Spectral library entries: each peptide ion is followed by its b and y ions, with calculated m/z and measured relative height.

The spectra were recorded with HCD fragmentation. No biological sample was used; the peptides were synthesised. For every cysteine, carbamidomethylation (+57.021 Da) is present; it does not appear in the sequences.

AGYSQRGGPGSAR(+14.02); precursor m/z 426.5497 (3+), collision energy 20
129.066	8	b2
251.143	8	y5^2
292.129	4	b3
332.164	1	b6^2
347.204	1	y3
379.161	2	b4
386.215	6	y8^2
389.186	2	b8^2
404.225	3	y4
450.244	23	y9^2
493.760	100	y10^2
501.278	6	y5
575.292	58	y11^2
603.802	66	y12^2
615.321	2	y7
777.364	4	b8

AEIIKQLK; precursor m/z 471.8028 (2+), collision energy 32
147.113	22	y1
201.087	100	b2
260.197	11	y2
314.171	32	b3
315.221	7	y5^2
371.763	53	y6^2
388.255	29	y3
436.284	25	y7^2
516.350	82	y4
555.350	1	b5
629.434	99	y5
683.409	10	b6
742.519	73	y6
796.493	4	b7
871.561	7	y7

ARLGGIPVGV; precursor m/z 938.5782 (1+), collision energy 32
228.146	12	b2
341.230	6	b3
371.229	100	y4
455.272	9	b5
484.313	8	y5
568.357	23	b6
764.478	8	b8
821.499	17	b9

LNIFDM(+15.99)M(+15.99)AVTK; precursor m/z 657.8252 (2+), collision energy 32
147.113	5	y1
228.134	100	b2
248.160	14	y2
341.218	10	b3
347.229	4	y3
418.266	5	y4
487.720	6	y8^2
544.262	2	y9^2
565.301	4	y5
712.337	7	y6
827.364	18	y7
974.432	24	y8
1087.516	6	y9
1201.559	1	y10

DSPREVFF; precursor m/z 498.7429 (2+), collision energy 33
166.086	100	y1
203.066	13	b2
293.135	2	b5^2
313.155	30	y2
342.669	2	b6^2
397.713	3	y6^2
456.220	5	b4
585.263	36	b5
684.331	87	b6
697.367	3	y5
794.420	53	y6
831.400	67	b7

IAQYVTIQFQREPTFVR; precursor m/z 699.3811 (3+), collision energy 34
175.119	23	y1
185.128	20	b2
274.187	3	y2
313.187	23	b3
421.256	2	y3
452.754	2	y7^2
476.250	3	b4
516.783	3	y8^2
590.317	9	y9^2
619.356	24	y5
654.346	23	y10^2
710.888	22	y11^2
739.394	5	b12^2
748.399	7	y6
761.412	90	y12^2
810.946	89	y13^2
892.478	100	y14^2
956.507	42	y15^2
961.512	1	b16^2
992.026	41	y16^2

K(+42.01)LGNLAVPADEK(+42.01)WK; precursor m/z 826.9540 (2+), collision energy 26
284.197	11	b2
333.192	2	y2
341.218	6	b3
455.261	11	b4
503.298	3	y3
568.345	18	b5
632.340	5	y4
639.382	9	b6
738.451	12	b7
747.367	2	y5
915.457	100	y7
1014.525	24	y8
1085.563	31	y9
1198.647	8	y10
1312.690	3	y11
1369.711	16	y12
1482.795	1	y13

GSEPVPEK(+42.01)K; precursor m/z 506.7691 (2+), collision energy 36
145.061	5	b2
147.113	2	y1
272.160	6	y4^2
317.218	25	y2
370.221	3	y6^2
446.261	4	y3
543.314	100	y4
642.382	6	y5
739.435	18	y6

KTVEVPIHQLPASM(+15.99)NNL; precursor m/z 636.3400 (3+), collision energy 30
132.102	18	y1
230.150	4	b2
246.145	13	y2
360.188	6	y3
452.766	19	b8^2
458.261	11	b4
516.795	65	b9^2
557.329	29	b5
573.338	100	b10^2
621.864	14	b11^2
657.382	94	b12^2
700.898	37	b13^2
725.380	14	y13^2
762.345	5	y7
767.466	19	b7
774.416	38	b14^2
831.438	29	b15^2
839.435	6	y15^2
888.459	8	b16^2
889.959	21	y16^2
904.525	15	b8
1032.584	9	b9
1145.668	32	b10

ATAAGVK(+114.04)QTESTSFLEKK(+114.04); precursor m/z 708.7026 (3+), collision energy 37
173.092	48	b2
244.129	17	b3
261.156	14	y1
315.166	13	b4
372.188	27	b5
389.251	100	y2
471.256	7	b6
518.293	48	y3
631.377	56	y4
778.446	39	y5
865.478	40	y6
966.525	20	y7
1053.557	38	y8
1182.600	15	y9
1283.648	24	y10
1411.706	11	y11

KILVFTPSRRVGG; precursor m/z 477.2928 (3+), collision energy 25
242.186	5	b2
355.270	2	b3
488.770	11	y9^2
538.304	18	y10^2
594.846	100	y11^2
651.388	56	y12^2